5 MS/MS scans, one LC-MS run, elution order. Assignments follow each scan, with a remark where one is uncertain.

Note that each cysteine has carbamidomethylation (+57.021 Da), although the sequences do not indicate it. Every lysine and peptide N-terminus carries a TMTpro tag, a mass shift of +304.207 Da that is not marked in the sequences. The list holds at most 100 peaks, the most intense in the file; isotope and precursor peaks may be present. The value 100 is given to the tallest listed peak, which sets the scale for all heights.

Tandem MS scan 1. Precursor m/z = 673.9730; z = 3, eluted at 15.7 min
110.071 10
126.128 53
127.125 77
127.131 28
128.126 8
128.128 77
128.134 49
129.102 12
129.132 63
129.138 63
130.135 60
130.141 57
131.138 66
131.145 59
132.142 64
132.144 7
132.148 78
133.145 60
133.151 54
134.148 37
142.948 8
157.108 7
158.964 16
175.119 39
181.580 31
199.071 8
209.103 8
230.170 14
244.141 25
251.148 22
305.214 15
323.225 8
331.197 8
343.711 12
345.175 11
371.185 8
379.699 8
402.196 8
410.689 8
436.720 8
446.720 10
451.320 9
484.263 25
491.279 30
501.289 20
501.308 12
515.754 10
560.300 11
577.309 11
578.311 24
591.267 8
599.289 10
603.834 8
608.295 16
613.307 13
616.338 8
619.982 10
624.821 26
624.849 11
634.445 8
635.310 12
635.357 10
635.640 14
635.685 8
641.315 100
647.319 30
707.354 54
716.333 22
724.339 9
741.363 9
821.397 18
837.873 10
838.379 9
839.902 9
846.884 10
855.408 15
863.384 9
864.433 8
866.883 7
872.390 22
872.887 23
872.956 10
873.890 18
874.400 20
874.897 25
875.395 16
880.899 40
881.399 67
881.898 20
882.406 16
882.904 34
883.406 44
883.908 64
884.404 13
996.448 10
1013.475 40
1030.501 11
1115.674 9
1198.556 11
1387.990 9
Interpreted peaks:
ion	m/z
reporter	126.128
reporter	127.125
reporter	127.131
reporter	128.126
reporter	128.128
reporter	128.134
reporter	129.132
reporter	129.138
reporter	130.135
reporter	130.141
reporter	131.138
reporter	131.145
reporter	132.142
reporter	132.144
reporter	132.148
reporter	133.145
reporter	133.151
reporter	134.148
y1-H2O	157.108
y1	175.119
y2-H3PO4	244.141
y4-H3PO4²⁺	251.148
intact tag	305.214
y6-H3PO4²⁺	379.699
y7-H3PO4²⁺	436.720
b2	491.279
y4-H3PO4	501.289
y9-H3PO4²⁺	515.754
b3-H2O	560.300
b3	578.311
y11-H3PO4²⁺	608.295
parent-H3PO4³⁺	641.315
b4	707.354
y13-H3PO4²⁺	716.333
b5	821.397
b13²⁺	839.902
y9-H3PO4	1030.501
Suggested sequence: GESENAGTNQETRS(ph)R
Reliability: very high, 98%
Other possibilities: none in contention
Monoisotopic mass: 2018.8979 Da | Intensity explained: 58% | Taxon: Homo sapiens

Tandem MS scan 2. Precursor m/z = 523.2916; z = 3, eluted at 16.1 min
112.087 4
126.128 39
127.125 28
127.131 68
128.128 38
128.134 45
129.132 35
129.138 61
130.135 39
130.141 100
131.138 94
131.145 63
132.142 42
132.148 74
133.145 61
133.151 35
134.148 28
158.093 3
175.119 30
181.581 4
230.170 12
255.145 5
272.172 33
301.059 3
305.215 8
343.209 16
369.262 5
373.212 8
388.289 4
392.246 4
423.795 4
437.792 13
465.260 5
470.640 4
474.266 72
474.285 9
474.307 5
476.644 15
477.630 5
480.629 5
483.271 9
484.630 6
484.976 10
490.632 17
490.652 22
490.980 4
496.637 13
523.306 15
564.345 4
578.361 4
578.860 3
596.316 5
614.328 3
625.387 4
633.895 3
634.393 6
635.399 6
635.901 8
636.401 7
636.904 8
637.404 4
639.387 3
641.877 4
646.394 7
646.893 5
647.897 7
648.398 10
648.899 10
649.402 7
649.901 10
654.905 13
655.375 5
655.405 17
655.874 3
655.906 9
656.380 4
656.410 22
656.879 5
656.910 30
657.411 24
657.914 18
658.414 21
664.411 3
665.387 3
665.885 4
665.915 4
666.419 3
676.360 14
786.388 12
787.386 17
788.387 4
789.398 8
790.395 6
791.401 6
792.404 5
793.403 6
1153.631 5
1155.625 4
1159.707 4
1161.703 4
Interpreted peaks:
ion	m/z
immonium R-NH3	112.087
reporter	126.128
reporter	127.125
reporter	127.131
reporter	128.128
reporter	128.134
reporter	129.132
reporter	129.138
reporter	130.135
reporter	130.141
reporter	131.138
reporter	131.145
reporter	132.142
reporter	132.148
reporter	133.145
reporter	133.151
reporter	134.148
y1-NH3	158.093
y1	175.119
intact tag	305.215
y3	343.209
b1²⁺	369.262
b2²⁺	437.792
parent-H3PO4³⁺	490.632
b5-H3PO4²⁺	564.345
y6-H3PO4	596.316
b7-H3PO4²⁺	648.398
b7-H3PO4²⁺ iso1	648.899
b7-H3PO4²⁺ iso2	649.402
b7-H3PO4²⁺ iso3	649.901
Suggested sequence: KHPSS(ph)PAR
Reliability: moderate, 80%
Other possibilities: KHPS(ph)SPAR - very low, 10%
Taxon: Homo sapiens

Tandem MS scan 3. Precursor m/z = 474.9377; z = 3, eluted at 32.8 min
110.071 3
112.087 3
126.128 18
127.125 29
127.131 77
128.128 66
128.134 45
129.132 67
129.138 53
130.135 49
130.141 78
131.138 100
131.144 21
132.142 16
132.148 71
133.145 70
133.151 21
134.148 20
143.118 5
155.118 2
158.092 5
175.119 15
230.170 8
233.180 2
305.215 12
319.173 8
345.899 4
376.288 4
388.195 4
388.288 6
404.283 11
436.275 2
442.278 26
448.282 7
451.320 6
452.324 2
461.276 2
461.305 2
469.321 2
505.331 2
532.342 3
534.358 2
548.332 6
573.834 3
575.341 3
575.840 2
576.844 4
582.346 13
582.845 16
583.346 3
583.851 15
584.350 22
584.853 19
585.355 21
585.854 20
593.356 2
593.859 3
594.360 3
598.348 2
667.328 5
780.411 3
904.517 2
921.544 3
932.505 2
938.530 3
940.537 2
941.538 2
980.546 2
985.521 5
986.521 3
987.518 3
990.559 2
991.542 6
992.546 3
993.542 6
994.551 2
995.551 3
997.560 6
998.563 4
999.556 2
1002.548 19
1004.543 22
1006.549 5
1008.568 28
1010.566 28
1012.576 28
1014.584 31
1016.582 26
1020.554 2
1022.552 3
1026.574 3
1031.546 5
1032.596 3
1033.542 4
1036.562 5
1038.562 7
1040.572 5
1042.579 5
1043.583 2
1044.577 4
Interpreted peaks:
ion	m/z
immonium R-NH3	112.087
reporter	126.128
reporter	127.125
reporter	127.131
reporter	128.128
reporter	128.134
reporter	129.132
reporter	129.138
reporter	130.135
reporter	130.141
reporter	131.138
reporter	131.144
reporter	132.142
reporter	132.148
reporter	133.145
reporter	133.151
reporter	134.148
y1-NH3	158.092
y1	175.119
intact tag	305.215
y3	319.173
a1	376.288
y4-H3PO4	388.195
b1	404.283
parent-H3PO4³⁺	442.278
y6-H3PO4²⁺	461.276
b3²⁺	469.321
b2	505.331
b5-H3PO4²⁺	532.342
y6-H3PO4	921.544
Suggested sequence: VTKS(ph)GSR
Reliability: very high, 99%
Other possibilities: none in contention
Monoisotopic mass: 1421.7889 Da | Intensity explained: 64% | Taxon: Homo sapiens

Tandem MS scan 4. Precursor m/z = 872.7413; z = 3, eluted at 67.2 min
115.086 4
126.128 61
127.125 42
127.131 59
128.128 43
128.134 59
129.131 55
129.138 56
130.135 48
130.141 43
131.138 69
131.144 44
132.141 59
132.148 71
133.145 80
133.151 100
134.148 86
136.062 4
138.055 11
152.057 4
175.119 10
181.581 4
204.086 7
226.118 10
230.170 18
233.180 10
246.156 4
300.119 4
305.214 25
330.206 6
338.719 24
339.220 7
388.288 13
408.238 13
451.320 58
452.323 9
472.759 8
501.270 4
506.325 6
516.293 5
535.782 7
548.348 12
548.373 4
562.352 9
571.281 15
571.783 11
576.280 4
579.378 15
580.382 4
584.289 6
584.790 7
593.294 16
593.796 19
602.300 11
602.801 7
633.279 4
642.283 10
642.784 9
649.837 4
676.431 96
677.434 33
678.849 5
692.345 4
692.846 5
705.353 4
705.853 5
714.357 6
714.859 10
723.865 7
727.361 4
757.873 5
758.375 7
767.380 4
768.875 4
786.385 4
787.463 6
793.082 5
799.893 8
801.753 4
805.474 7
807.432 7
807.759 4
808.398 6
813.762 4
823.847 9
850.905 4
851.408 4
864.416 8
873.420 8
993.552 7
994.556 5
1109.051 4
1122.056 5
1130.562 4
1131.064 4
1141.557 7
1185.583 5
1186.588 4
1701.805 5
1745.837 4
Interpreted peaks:
ion	m/z
reporter	126.128
reporter	127.125
reporter	127.131
reporter	128.128
reporter	128.134
reporter	129.131
reporter	129.138
reporter	130.135
reporter	130.141
reporter	131.138
reporter	131.144
reporter	132.141
reporter	132.148
reporter	133.145
reporter	133.151
reporter	134.148
intact tag	305.214
y3-NH3²⁺	330.206
y3²⁺	338.719
y3²⁺ iso1	339.220
b5-H3PO4²⁺	408.238
y1	451.320
y1 iso1	452.323
b6-H3PO4²⁺	472.759
b7-H3PO4²⁺	501.270
b2	548.348
y2-NH3	562.352
y2	579.378
y2 iso1	580.382
b9-H3PO4²⁺	642.283
b9-H3PO4²⁺ iso1	642.784
y3	676.431
y3 iso1	677.434
y4-H2O	787.463
y4	805.474
y6	993.552
y6 iso1	994.556
Suggested sequence: SRPTS(ph)EGS(ph)DIESTEPQK
Reliability: moderate, 75%
Other possibilities: SRPT(ph)SEGS(ph)DIESTEPQK - very low, 20%
Taxon: Homo sapiens

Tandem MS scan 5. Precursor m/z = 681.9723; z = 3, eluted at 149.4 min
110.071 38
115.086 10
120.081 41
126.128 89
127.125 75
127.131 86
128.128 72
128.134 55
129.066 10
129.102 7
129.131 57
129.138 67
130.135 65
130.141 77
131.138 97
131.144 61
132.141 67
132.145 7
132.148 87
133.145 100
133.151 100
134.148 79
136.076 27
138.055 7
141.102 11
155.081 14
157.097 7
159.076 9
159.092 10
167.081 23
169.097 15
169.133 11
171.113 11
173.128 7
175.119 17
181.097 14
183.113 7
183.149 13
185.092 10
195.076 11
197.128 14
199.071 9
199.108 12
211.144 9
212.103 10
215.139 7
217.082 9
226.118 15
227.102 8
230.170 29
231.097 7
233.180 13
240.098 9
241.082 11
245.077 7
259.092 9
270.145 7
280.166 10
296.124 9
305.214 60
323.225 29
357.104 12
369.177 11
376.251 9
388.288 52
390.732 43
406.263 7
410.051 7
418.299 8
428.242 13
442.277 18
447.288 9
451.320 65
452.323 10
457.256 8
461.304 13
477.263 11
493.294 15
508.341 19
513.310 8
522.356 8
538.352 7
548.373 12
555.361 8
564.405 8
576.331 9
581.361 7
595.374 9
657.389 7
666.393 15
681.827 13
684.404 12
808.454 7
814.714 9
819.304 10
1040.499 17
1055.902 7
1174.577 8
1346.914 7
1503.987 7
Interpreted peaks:
ion	m/z
immonium F	120.081
reporter	126.128
reporter	127.125
reporter	127.131
reporter	128.128
reporter	128.134
reporter	129.131
reporter	129.138
reporter	130.135
reporter	130.141
reporter	131.138
reporter	131.144
reporter	132.141
reporter	132.145
reporter	132.148
reporter	133.145
reporter	133.151
reporter	134.148
y1	175.119
intact tag	305.214
b1	406.263
y4	442.277
b2	493.294
y5	555.361
y6-H2O	666.393
y6	684.404
b5-H3PO4	808.454
y10-H3PO4	1040.499
Suggested sequence: TSFS(ph)VGS(ph)DDELGPIR
Reliability: high, 90%
Other possibilities: none in contention
Monoisotopic mass: 2042.8924 Da | Intensity explained: 61% | Taxon: Homo sapiens

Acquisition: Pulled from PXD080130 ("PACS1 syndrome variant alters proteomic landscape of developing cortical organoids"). Sample origin: Homo sapiens. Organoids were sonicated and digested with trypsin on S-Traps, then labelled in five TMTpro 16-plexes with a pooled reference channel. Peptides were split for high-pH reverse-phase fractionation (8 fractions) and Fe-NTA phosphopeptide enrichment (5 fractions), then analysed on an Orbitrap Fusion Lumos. Recorded for this sample: material: cortical organoids. The proteins were cleaved with trypsin. Recorded with HCD fragmentation (instrument: Orbitrap Fusion Lumos).